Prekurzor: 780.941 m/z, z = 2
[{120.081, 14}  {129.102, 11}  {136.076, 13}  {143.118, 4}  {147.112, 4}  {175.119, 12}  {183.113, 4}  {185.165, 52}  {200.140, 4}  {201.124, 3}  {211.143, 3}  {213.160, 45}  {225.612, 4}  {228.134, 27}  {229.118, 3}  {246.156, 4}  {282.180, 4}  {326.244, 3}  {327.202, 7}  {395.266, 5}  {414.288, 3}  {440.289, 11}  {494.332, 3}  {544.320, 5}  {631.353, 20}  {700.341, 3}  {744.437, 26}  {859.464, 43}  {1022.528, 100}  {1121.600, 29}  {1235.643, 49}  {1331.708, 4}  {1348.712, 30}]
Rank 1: VILNVYDLSQGLAR [99%]
Modifications: none
Bonds covered: 10 of 13
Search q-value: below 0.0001
Source protein: PPPDE domain-containing protein (LOC101257806, A0A3Q7I303)
Peak labels:
[{120.081, 14}(none)  {129.102, 11}(none)  {136.076, 13}(Y immonium)  {143.118, 4}(none)  {147.112, 4}(none)  {175.119, 12}(y1+)  {183.113, 4}(int LS-H2O)  {185.165, 52}(a2+)  {200.140, 4}(int LN-CO)  {201.124, 3}(int LS)  {211.143, 3}(none)  {213.160, 45}(b2+)  {225.612, 4}(none)  {228.134, 27}(int LN)  {229.118, 3}(int DL)  {246.156, 4}(y2+)  {282.180, 4}(none)  {326.244, 3}(b3+)  {327.202, 7}(int LNV)  {395.266, 5}(none)  {414.288, 3}(none)  {440.289, 11}(b4+)  {494.332, 3}(none)  {544.320, 5}(y5+)  {631.353, 20}(y6+)  {700.341, 3}(none)  {744.437, 26}(y7+)  {859.464, 43}(y8+)  {1022.528, 100}(y9+)  {1121.600, 29}(y10+)  {1235.643, 49}(y11+)  {1331.708, 4}(y12-NH3+)  {1348.712, 30}(y12+)]

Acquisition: Organism: Solanum lycopersicum. Stamens ground, lysed in SDT buffer, FASP tryptic digestion, nano-UPLC coupled to Q Exactive Plus orbitrap mass spectrometer. Sample details: strain: Micro-Tom; material: stamens from 10 mm floral buds. The peptides result from digestion with trypsin.